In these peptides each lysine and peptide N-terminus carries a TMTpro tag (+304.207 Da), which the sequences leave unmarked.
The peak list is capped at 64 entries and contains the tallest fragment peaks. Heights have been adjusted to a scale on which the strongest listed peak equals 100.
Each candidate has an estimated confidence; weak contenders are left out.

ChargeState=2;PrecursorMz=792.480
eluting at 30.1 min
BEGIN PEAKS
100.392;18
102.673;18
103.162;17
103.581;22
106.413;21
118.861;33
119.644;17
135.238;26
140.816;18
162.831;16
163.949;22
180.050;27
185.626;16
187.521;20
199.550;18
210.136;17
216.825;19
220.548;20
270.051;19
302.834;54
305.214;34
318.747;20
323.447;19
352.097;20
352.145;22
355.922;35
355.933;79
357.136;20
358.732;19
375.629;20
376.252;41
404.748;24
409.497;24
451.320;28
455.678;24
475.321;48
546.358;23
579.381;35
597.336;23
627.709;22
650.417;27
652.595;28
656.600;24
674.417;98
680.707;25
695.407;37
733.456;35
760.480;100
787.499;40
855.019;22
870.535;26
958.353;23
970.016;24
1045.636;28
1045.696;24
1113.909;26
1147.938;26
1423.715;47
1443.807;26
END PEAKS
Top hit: AVAQLM[+15.9949]AQK (firm)
Chemical formula: C57[13C]14H124N14[15N]4O19S; Matched intensity: 33%; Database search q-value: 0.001; Protein match: 3-oxoacyl-[acyl-carrier-protein] reductase (Cbr4, Q91VT4); Residues: 17-25; Residues the ladder does not order: none
Matched peaks: intact tag at 305.21 | b1 at 376.25 | y1 at 451.32 | b2 at 475.32 | b3 at 546.36 | y2 at 579.38 | y3 at 650.42 | b4 at 674.42 | y4-CH4SO at 733.46 | parent-CH4SO++ at 760.48 | b5 at 787.50 | b6-CH4SO at 870.54 | y7-CH4SO at 1045.64

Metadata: Species sampled: Mus musculus. Protease: trypsin. Data were collected with HCD fragmentation on Q Exactive HF.